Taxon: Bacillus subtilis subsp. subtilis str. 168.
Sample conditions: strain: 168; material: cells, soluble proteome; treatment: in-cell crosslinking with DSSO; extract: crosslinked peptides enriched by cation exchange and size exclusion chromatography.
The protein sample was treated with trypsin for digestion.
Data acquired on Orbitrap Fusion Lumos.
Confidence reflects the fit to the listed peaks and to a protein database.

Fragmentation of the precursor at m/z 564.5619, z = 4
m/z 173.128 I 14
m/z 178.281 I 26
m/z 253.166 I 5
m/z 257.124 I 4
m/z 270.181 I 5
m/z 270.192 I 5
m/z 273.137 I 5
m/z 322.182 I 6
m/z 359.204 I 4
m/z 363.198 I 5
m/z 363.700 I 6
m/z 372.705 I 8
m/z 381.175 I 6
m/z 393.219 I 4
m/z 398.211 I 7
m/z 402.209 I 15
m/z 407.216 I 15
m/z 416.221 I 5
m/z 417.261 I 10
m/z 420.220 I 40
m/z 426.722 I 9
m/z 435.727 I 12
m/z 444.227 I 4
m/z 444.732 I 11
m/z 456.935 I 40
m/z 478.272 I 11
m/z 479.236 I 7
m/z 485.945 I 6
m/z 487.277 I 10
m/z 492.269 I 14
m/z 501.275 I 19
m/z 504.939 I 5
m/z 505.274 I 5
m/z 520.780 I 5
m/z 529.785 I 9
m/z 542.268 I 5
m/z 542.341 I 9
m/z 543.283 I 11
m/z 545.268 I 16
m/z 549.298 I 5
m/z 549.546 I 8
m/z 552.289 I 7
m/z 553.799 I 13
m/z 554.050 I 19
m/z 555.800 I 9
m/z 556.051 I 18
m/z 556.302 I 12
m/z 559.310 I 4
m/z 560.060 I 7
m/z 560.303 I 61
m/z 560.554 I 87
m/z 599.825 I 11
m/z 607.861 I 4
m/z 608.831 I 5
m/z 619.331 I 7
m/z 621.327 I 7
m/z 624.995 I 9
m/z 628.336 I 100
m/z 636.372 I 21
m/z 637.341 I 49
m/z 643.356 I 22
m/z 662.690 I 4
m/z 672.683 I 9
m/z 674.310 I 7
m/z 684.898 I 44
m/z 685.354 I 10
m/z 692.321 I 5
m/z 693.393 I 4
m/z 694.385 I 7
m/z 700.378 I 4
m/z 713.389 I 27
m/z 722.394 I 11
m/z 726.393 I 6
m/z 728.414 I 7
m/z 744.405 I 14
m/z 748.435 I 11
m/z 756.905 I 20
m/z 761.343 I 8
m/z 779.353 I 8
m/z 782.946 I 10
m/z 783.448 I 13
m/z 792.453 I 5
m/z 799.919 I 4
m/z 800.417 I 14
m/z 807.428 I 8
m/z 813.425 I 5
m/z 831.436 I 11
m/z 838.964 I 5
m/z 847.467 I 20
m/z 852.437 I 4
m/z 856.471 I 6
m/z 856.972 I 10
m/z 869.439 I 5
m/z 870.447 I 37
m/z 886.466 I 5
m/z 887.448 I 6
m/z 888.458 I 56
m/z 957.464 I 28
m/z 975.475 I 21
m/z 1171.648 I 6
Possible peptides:
* IGVLTSGGDSPGMNAAVRAVVRK (probable, 90%)
Elemental formula: C95H167N31O30S; Monoisotopic mass: 2254.2216 Da; Intensity explained: 25%; Bond coverage: 8 of 22; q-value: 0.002; Organism: Bacillus subtilis; Observed mass: 2254.218 Da
What each peak is: {"y10^2+": 542.341, "y11^2+ +M": 607.861, "y12^2+ +G": 636.372, "y13^2+ +P": 684.898, "y13^3+": 456.935, "y14^2+ +S": 728.414, "y14^3+": 485.945, "y18^2+": 886.466, "y19^3+ +T": 624.995, "y20^3+ +L": 662.690, "b3 +IGV": 270.181, "b9": 800.417, "b10 +S": 887.448, "b10-18": 869.439, "prec-18^4+": 560.060, "prec-17^4+": 560.303, "prec-17^4+ iso1": 560.554}